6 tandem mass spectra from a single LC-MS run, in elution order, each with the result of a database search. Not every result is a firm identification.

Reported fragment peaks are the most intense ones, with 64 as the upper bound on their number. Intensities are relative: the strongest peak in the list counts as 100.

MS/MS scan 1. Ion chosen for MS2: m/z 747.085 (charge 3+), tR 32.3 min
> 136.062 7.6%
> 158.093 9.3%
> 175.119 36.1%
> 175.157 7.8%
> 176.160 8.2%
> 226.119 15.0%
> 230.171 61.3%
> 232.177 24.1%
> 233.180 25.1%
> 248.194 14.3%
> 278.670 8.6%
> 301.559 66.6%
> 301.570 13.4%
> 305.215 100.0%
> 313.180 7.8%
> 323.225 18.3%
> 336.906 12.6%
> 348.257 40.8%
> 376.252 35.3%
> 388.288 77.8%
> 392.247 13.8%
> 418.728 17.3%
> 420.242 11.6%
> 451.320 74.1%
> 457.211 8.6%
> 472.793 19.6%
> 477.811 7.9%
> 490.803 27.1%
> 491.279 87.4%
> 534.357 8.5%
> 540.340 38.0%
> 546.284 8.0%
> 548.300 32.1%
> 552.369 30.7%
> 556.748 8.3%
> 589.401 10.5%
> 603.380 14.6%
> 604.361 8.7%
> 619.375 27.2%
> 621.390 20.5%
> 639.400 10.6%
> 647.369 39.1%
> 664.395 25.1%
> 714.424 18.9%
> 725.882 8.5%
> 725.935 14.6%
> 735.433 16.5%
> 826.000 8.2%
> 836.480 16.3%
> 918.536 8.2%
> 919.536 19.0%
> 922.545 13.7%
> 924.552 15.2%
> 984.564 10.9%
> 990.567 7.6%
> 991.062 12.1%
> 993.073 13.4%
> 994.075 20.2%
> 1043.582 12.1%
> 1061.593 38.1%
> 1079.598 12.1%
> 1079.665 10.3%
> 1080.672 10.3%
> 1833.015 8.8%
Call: [TMTpro]-ADGVK[TMTpro]PQTNS[Phospho]TK[TMTpro] via the M+1 peak
Estimated probability: 0.70
Other candidates: [TMTpro]-ADGVK[TMTpro]PQT[Phospho]NSTK[TMTpro] via the M+1 peak 0.25
The peaks do not settle the modification site.
Peak annotations (best match):
> 136.062 7.6% "?"
> 158.093 9.3% "?"
> 175.119 36.1% "?"
> 175.157 7.8% "?"
> 176.160 8.2% "?"
> 226.119 15.0% "?"
> 230.171 61.3% "?"
> 232.177 24.1% "?"
> 233.180 25.1% "?"
> 248.194 14.3% "?"
> 278.670 8.6% "?"
> 301.559 66.6% "?"
> 301.570 13.4% "?"
> 305.215 100.0% "tag ion"
> 313.180 7.8% "?"
> 323.225 18.3% "?"
> 336.906 12.6% "?"
> 348.257 40.8% "a1+"
> 376.252 35.3% "b1+"
> 388.288 77.8% "?"
> 392.247 13.8% "?"
> 418.728 17.3% "?"
> 420.242 11.6% "?"
> 451.320 74.1% "y1+"
> 457.211 8.6% "?"
> 472.793 19.6% "?"
> 477.811 7.9% "?"
> 490.803 27.1% "?"
> 491.279 87.4% "b2+"
> 534.357 8.5% "y2-H2O+"
> 540.340 38.0% "b5++"
> 546.284 8.0% "?"
> 548.300 32.1% "b3+"
> 552.369 30.7% "y2+"
> 556.748 8.3% "?"
> 589.401 10.5% "internal-GVK[TMTpro]"
> 603.380 14.6% "?"
> 604.361 8.7% "?"
> 619.375 27.2% "a4+"
> 621.390 20.5% "y3-H3PO4+"
> 639.400 10.6% "?"
> 647.369 39.1% "b4+"
> 664.395 25.1% "?"
> 714.424 18.9% "?"
> 725.882 8.5% "?"
> 725.935 14.6% "?"
> 735.433 16.5% "y4-H3PO4+"
> 826.000 8.2% "?"
> 836.480 16.3% "y5-H3PO4+"
> 918.536 8.2% "?"
> 919.536 19.0% "?"
> 922.545 13.7% "?"
> 924.552 15.2% "?"
> 984.564 10.9% "?"
> 990.567 7.6% "?"
> 991.062 12.1% "?"
> 993.073 13.4% "?"
> 994.075 20.2% "?"
> 1043.582 12.1% "?"
> 1061.593 38.1% "y7-H3PO4+"
> 1079.598 12.1% "?"
> 1079.665 10.3% "b5+"
> 1080.672 10.3% "b5+ 13C"
> 1833.015 8.8% "?"

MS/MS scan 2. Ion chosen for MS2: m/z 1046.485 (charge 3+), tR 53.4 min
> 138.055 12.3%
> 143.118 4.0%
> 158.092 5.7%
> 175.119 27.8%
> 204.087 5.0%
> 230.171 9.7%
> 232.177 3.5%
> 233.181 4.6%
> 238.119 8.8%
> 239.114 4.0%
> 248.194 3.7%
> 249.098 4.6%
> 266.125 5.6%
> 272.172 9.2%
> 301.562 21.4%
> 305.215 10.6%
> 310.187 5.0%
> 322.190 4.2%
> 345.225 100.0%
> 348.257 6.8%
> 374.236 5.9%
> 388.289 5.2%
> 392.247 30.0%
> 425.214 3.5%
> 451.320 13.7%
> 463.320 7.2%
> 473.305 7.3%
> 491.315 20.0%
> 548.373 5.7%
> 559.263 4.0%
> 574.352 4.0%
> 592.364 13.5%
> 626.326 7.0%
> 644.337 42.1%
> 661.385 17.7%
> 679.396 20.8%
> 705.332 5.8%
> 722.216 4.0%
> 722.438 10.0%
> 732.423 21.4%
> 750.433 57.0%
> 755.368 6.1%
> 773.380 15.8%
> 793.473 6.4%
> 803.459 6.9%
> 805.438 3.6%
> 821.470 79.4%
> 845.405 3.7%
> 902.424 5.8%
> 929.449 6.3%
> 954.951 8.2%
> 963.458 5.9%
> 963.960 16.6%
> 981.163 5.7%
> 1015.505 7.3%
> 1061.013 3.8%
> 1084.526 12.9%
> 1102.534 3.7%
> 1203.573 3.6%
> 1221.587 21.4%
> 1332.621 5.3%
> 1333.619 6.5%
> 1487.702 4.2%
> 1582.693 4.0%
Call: [TMTpro]-SVTSAAPPS[Phospho]PATTHQHS[Phospho]LEEPSN[Deamidated]GIR via the M+1 peak
Estimated probability: 0.90
Modifications: a TMTpro tag on the N-terminus, phosphorylation on S9, phosphorylation on S17 and deamidation on N23
Elemental formula: C120[13C]7H205N35[15N]2O51P2
Monoisotopic mass: 3135.4236 Da
Cleavages seen: 12 of 25
Peak annotations:
> 138.055 12.3% "?"
> 143.118 4.0% "?"
> 158.092 5.7% "y1-NH3+"
> 175.119 27.8% "y1+"
> 204.087 5.0% "?"
> 230.171 9.7% "?"
> 232.177 3.5% "?"
> 233.181 4.6% "?"
> 238.119 8.8% "?"
> 239.114 4.0% "internal-TH"
> 248.194 3.7% "?"
> 249.098 4.6% "?"
> 266.125 5.6% "internal-HQ"
> 272.172 9.2% "?"
> 301.562 21.4% "?"
> 305.215 10.6% "tag ion"
> 310.187 5.0% "?"
> 322.190 4.2% "?"
> 345.225 100.0% "y3+"
> 348.257 6.8% "?"
> 374.236 5.9% "?"
> 388.289 5.2% "?"
> 392.247 30.0% "b1+"
> 425.214 3.5% "?"
> 451.320 13.7% "?"
> 463.320 7.2% "a2+"
> 473.305 7.3% "b2-H2O+"
> 491.315 20.0% "b2+"
> 548.373 5.7% "?"
> 559.263 4.0% "?"
> 574.352 4.0% "b3-H2O+"
> 592.364 13.5% "b3+"
> 626.326 7.0% "y6-H2O+"
> 644.337 42.1% "y6+"
> 661.385 17.7% "b4-H2O+"
> 679.396 20.8% "b4+"
> 705.332 5.8% "?"
> 722.216 4.0% "?"
> 722.438 10.0% "a5+"
> 732.423 21.4% "b5-H2O+"
> 750.433 57.0% "b5+"
> 755.368 6.1% "y7-H2O+"
> 773.380 15.8% "y7+"
> 793.473 6.4% "a6+"
> 803.459 6.9% "b6-H2O+"
> 805.438 3.6% "?"
> 821.470 79.4% "b6+"
> 845.405 3.7% "?"
> 902.424 5.8% "y8+"
> 929.449 6.3% "?"
> 954.951 8.2% "?"
> 963.458 5.9% "?"
> 963.960 16.6% "?"
> 981.163 5.7% "?"
> 1015.505 7.3% "y9+"
> 1061.013 3.8% "?"
> 1084.526 12.9% "y10-H3PO4+"
> 1102.534 3.7% "?"
> 1203.573 3.6% "?"
> 1221.587 21.4% "y11-H3PO4+"
> 1332.621 5.3% "?"
> 1333.619 6.5% "?"
> 1487.702 4.2% "?"
> 1582.693 4.0% "?"

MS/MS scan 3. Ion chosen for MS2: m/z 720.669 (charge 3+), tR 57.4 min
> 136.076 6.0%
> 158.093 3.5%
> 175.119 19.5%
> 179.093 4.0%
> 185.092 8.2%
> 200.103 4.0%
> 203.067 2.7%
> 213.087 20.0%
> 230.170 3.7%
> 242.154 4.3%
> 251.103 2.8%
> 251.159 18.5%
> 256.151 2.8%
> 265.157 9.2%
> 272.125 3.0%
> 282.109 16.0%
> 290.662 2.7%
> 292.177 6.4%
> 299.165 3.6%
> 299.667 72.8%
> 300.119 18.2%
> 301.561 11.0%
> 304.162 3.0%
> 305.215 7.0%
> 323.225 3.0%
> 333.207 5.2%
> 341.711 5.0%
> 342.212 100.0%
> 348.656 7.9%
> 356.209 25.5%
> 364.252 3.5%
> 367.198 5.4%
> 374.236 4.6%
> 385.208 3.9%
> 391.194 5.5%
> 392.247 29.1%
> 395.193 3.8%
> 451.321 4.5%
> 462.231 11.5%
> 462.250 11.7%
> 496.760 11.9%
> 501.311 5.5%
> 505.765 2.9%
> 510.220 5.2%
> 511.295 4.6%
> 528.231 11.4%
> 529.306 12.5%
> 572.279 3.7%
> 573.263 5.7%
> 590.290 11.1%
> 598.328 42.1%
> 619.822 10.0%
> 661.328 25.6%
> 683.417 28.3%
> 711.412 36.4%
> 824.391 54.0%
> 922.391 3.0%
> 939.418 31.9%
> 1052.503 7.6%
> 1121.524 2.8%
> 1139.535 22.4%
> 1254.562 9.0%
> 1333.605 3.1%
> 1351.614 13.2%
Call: [TMTpro]-SHS[Phospho]LPNSLDYAQASER via the M+1 peak
Estimated probability: 0.85
Modifications: a TMTpro tag on the N-terminus and phosphorylation on S3
Elemental formula: C82[13C]7H141N24[15N]2O34P
Monoisotopic mass: 2158.0017 Da
Cleavages seen: 13 of 15
Peak annotations:
> 136.076 6.0% "immonium Y"
> 158.093 3.5% "y1-NH3+"
> 175.119 19.5% "y1+"
> 179.093 4.0% "?"
> 185.092 8.2% "?"
> 200.103 4.0% "internal-AQ"
> 203.067 2.7% "?"
> 213.087 20.0% "?"
> 230.170 3.7% "?"
> 242.154 4.3% "?"
> 251.103 2.8% "?"
> 251.159 18.5% "?"
> 256.151 2.8% "b2-H2O++"
> 265.157 9.2% "b2++"
> 272.125 3.0% "?"
> 282.109 16.0% "?"
> 290.662 2.7% "?"
> 292.177 6.4% "?"
> 299.165 3.6% "?"
> 299.667 72.8% "b3-H3PO4++"
> 300.119 18.2% "?"
> 301.561 11.0% "?"
> 304.162 3.0% "y2+"
> 305.215 7.0% "tag ion"
> 323.225 3.0% "?"
> 333.207 5.2% "?"
> 341.711 5.0% "?"
> 342.212 100.0% "?"
> 348.656 7.9% "b3++"
> 356.209 25.5% "b4-H3PO4++"
> 364.252 3.5% "a1+"
> 367.198 5.4% "?"
> 374.236 4.6% "?"
> 385.208 3.9% "?"
> 391.194 5.5% "y3+"
> 392.247 29.1% "b1+"
> 395.193 3.8% "?"
> 451.321 4.5% "?"
> 462.231 11.5% "y4+"
> 462.250 11.7% "?"
> 496.760 11.9% "?"
> 501.311 5.5% "a2+"
> 505.765 2.9% "?"
> 510.220 5.2% "?"
> 511.295 4.6% "b2-H2O+"
> 528.231 11.4% "?"
> 529.306 12.5% "b2+"
> 572.279 3.7% "y5-H2O+"
> 573.263 5.7% "y5-NH3+"
> 590.290 11.1% "y5+"
> 598.328 42.1% "b3-H3PO4+"
> 619.822 10.0% "?"
> 661.328 25.6% "y6+"
> 683.417 28.3% "?"
> 711.412 36.4% "b4-H3PO4+"
> 824.391 54.0% "y7+"
> 922.391 3.0% "y8-NH3+"
> 939.418 31.9% "y8+"
> 1052.503 7.6% "y9+"
> 1121.524 2.8% "y10-H2O+"
> 1139.535 22.4% "y10+"
> 1254.562 9.0% "?"
> 1333.605 3.1% "y12-NH3+"
> 1351.614 13.2% "?"

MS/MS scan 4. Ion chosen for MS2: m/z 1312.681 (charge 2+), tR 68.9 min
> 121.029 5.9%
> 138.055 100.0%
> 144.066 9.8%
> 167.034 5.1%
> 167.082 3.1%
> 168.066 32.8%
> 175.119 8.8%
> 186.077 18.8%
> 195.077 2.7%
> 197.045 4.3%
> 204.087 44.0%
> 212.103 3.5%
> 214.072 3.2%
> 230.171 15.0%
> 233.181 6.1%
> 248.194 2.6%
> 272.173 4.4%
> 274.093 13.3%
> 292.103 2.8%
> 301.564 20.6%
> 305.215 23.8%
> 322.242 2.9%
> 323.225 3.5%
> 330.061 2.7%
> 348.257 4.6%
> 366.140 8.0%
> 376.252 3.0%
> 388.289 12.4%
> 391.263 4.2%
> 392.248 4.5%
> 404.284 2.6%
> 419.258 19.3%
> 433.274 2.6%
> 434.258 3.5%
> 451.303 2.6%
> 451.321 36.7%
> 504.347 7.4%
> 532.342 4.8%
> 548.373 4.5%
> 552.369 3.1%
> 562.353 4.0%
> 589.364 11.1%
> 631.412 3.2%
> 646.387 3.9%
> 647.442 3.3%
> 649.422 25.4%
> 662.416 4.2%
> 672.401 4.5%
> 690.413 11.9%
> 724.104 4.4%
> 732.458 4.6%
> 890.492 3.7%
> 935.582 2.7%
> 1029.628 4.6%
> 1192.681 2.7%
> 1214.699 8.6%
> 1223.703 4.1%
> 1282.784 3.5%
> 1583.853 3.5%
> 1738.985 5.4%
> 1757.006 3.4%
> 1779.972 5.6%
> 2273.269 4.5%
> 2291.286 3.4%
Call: [TMTpro]-NLGTPTSST[Phospho]PRPSIT[Phospho]PTK[TMTpro] via the M+1 peak
Estimated probability: 0.35
Other candidates: [TMTpro]-NLGTPT[Phospho]SSTPRPSIT[Phospho]PTK[TMTpro] via the M+1 peak 0.20; [TMTpro]-NLGTPTS[Phospho]STPRPSIT[Phospho]PTK[TMTpro] via the M+1 peak 0.15; [TMTpro]-NLGTPTSS[Phospho]TPRPSIT[Phospho]PTK[TMTpro] via the M+1 peak 0.10
The peaks do not settle the modification site.
Peak annotations (best match):
> 121.029 5.9% "?"
> 138.055 100.0% "?"
> 144.066 9.8% "?"
> 167.034 5.1% "?"
> 167.082 3.1% "?"
> 168.066 32.8% "?"
> 175.119 8.8% "?"
> 186.077 18.8% "?"
> 195.077 2.7% "?"
> 197.045 4.3% "?"
> 204.087 44.0% "?"
> 212.103 3.5% "?"
> 214.072 3.2% "?"
> 230.171 15.0% "?"
> 233.181 6.1% "?"
> 248.194 2.6% "?"
> 272.173 4.4% "?"
> 274.093 13.3% "?"
> 292.103 2.8% "?"
> 301.564 20.6% "?"
> 305.215 23.8% "tag ion"
> 322.242 2.9% "?"
> 323.225 3.5% "?"
> 330.061 2.7% "?"
> 348.257 4.6% "?"
> 366.140 8.0% "?"
> 376.252 3.0% "?"
> 388.289 12.4% "?"
> 391.263 4.2% "a1+"
> 392.248 4.5% "?"
> 404.284 2.6% "?"
> 419.258 19.3% "b1+"
> 433.274 2.6% "?"
> 434.258 3.5% "?"
> 451.303 2.6% "?"
> 451.321 36.7% "y1+"
> 504.347 7.4% "a2+"
> 532.342 4.8% "b2+"
> 548.373 4.5% "?"
> 552.369 3.1% "y2+"
> 562.353 4.0% "?"
> 589.364 11.1% "b3+"
> 631.412 3.2% "y3-H2O+"
> 646.387 3.9% "?"
> 647.442 3.3% "?"
> 649.422 25.4% "y3+"
> 662.416 4.2% "a4+"
> 672.401 4.5% "b4-H2O+"
> 690.413 11.9% "b4+"
> 724.104 4.4% "?"
> 732.458 4.6% "y4-H3PO4+"
> 890.492 3.7% "?"
> 935.582 2.7% "?"
> 1029.628 4.6% "y7-H3PO4+"
> 1192.681 2.7% "?"
> 1214.699 8.6% "?"
> 1223.703 4.1% "?"
> 1282.784 3.5% "y9-H3PO4+"
> 1583.853 3.5% "?"
> 1738.985 5.4% "?"
> 1757.006 3.4% "?"
> 1779.972 5.6% "?"
> 2273.269 4.5% "?"
> 2291.286 3.4% "?"

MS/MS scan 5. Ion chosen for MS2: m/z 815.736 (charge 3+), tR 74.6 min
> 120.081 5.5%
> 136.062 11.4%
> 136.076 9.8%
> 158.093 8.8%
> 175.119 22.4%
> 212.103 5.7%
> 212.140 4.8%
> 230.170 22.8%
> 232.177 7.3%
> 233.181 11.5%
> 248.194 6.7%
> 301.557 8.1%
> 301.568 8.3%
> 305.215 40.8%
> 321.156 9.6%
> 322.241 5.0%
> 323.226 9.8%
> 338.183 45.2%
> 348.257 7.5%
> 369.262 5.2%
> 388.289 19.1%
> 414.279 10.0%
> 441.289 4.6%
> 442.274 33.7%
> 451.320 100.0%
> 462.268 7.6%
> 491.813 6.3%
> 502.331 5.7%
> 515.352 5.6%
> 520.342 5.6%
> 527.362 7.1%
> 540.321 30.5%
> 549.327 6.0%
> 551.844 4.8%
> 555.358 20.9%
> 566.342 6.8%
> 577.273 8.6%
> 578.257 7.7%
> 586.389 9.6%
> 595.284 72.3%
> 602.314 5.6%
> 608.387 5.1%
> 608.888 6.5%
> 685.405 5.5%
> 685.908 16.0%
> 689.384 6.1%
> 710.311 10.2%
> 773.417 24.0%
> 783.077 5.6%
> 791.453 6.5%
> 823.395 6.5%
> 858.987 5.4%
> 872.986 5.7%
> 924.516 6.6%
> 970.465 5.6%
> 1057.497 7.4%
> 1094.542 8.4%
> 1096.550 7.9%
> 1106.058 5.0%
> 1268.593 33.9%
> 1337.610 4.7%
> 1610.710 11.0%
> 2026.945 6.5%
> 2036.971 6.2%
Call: [TMTpro]-K[TMTpro]GSES[Phospho]PNSFLDQEYR
Estimated probability: 0.99
Modifications: a TMTpro tag on the N-terminus, a TMTpro tag on K1 and phosphorylation on S5
Elemental formula: C91[13C]14H164N23[15N]4O37P
Monoisotopic mass: 2444.1870 Da
Cleavages seen: 10 of 14
Peak annotations:
> 120.081 5.5% "immonium F"
> 136.062 11.4% "?"
> 136.076 9.8% "immonium Y"
> 158.093 8.8% "y1-NH3+"
> 175.119 22.4% "y1+"
> 212.103 5.7% "?"
> 212.140 4.8% "?"
> 230.170 22.8% "?"
> 232.177 7.3% "?"
> 233.181 11.5% "?"
> 248.194 6.7% "?"
> 301.557 8.1% "?"
> 301.568 8.3% "?"
> 305.215 40.8% "tag ion"
> 321.156 9.6% "y2-NH3+"
> 322.241 5.0% "?"
> 323.226 9.8% "?"
> 338.183 45.2% "y2+"
> 348.257 7.5% "?"
> 369.262 5.2% "b1++"
> 388.289 19.1% "?"
> 414.279 10.0% "?"
> 441.289 4.6% "b3++"
> 442.274 33.7% "?"
> 451.320 100.0% "?"
> 462.268 7.6% "?"
> 491.813 6.3% "?"
> 502.331 5.7% "?"
> 515.352 5.6% "?"
> 520.342 5.6% "?"
> 527.362 7.1% "?"
> 540.321 30.5% "b5-H3PO4++"
> 549.327 6.0% "?"
> 551.844 4.8% "?"
> 555.358 20.9% "?"
> 566.342 6.8% "?"
> 577.273 8.6% "y4-H2O+"
> 578.257 7.7% "y4-NH3+"
> 586.389 9.6% "?"
> 595.284 72.3% "y4+"
> 602.314 5.6% "?"
> 608.387 5.1% "?"
> 608.888 6.5% "?"
> 685.405 5.5% "?"
> 685.908 16.0% "?"
> 689.384 6.1% "b8-H3PO4++"
> 710.311 10.2% "y5+"
> 773.417 24.0% "?"
> 783.077 5.6% "precursor-H3PO4+++"
> 791.453 6.5% "?"
> 823.395 6.5% "y6+"
> 858.987 5.4% "?"
> 872.986 5.7% "?"
> 924.516 6.6% "?"
> 970.465 5.6% "y7+"
> 1057.497 7.4% "y8+"
> 1094.542 8.4% "?"
> 1096.550 7.9% "?"
> 1106.058 5.0% "?"
> 1268.593 33.9% "y10+"
> 1337.610 4.7% "y11-H3PO4+"
> 1610.710 11.0% "y14-H3PO4+"
> 2026.945 6.5% "?"
> 2036.971 6.2% "?"

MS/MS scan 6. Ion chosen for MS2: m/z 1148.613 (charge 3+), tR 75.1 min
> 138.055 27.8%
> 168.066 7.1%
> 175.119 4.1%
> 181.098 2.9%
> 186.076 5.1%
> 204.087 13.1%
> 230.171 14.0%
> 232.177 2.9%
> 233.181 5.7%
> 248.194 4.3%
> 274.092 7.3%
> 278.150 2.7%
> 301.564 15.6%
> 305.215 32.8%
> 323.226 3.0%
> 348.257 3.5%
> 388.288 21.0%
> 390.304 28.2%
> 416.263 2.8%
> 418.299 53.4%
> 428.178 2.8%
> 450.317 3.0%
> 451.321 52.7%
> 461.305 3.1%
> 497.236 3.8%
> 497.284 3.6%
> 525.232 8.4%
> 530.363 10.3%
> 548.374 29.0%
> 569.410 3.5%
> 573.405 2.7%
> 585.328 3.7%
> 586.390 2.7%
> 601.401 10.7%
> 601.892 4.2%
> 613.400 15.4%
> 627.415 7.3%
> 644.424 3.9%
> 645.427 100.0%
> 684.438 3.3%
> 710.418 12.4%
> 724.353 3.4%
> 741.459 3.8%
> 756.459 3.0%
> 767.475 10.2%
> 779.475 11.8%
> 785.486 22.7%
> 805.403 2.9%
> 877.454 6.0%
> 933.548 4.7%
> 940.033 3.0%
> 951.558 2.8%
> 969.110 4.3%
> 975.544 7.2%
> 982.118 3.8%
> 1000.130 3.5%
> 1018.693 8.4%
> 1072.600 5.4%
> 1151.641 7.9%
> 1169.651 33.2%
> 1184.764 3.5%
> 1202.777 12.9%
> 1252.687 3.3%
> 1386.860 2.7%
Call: [TMTpro]-IPAK[TMTpro]TT[Phospho]PS[Phospho]PK[TMTpro]T[Phospho]PPGSGEPPK[TMTpro]
Estimated probability: 0.80
Other candidates: [TMTpro]-IPAK[TMTpro]T[Phospho]TPS[Phospho]PK[TMTpro]T[Phospho]PPGSGEPPK[TMTpro] 0.15
The peaks do not settle the modification site.
Peak annotations (best match):
> 138.055 27.8% "?"
> 168.066 7.1% "?"
> 175.119 4.1% "?"
> 181.098 2.9% "?"
> 186.076 5.1% "?"
> 204.087 13.1% "?"
> 230.171 14.0% "?"
> 232.177 2.9% "?"
> 233.181 5.7% "?"
> 248.194 4.3% "?"
> 274.092 7.3% "?"
> 278.150 2.7% "?"
> 301.564 15.6% "?"
> 305.215 32.8% "tag ion"
> 323.226 3.0% "?"
> 348.257 3.5% "?"
> 388.288 21.0% "?"
> 390.304 28.2% "a1+"
> 416.263 2.8% "?"
> 418.299 53.4% "b1+"
> 428.178 2.8% "internal-PGSGE"
> 450.317 3.0% "?"
> 451.321 52.7% "y1+"
> 461.305 3.1% "?"
> 497.236 3.8% "?"
> 497.284 3.6% "?"
> 525.232 8.4% "internal-PPGSGE"
> 530.363 10.3% "y2-H2O+"
> 548.374 29.0% "y2+"
> 569.410 3.5% "?"
> 573.405 2.7% "?"
> 585.328 3.7% "y9++"
> 586.390 2.7% "b3+"
> 601.401 10.7% "internal-PAK[TMTpro]"
> 601.892 4.2% "b6-H3PO4++"
> 613.400 15.4% "?"
> 627.415 7.3% "y3-H2O+"
> 644.424 3.9% "?"
> 645.427 100.0% "y3+"
> 684.438 3.3% "?"
> 710.418 12.4% "?"
> 724.353 3.4% "?"
> 741.459 3.8% "?"
> 756.459 3.0% "y4-H2O+"
> 767.475 10.2% "?"
> 779.475 11.8% "?"
> 785.486 22.7% "?"
> 805.403 2.9% "?"
> 877.454 6.0% "?"
> 933.548 4.7% "?"
> 940.033 3.0% "?"
> 951.558 2.8% "?"
> 969.110 4.3% "?"
> 975.544 7.2% "y7+"
> 982.118 3.8% "?"
> 1000.130 3.5% "?"
> 1018.693 8.4% "b4+"
> 1072.600 5.4% "y8+"
> 1151.641 7.9% "y9-H2O+"
> 1169.651 33.2% "y9+"
> 1184.764 3.5% "?"
> 1202.777 12.9% "b6-H3PO4+"
> 1252.687 3.3% "y10-H3PO4+"
> 1386.860 2.7% "?"

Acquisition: Source organism: Mus musculus. Proteolysis was carried out with trypsin. MS/MS on Q Exactive HF, fragmentation by HCD.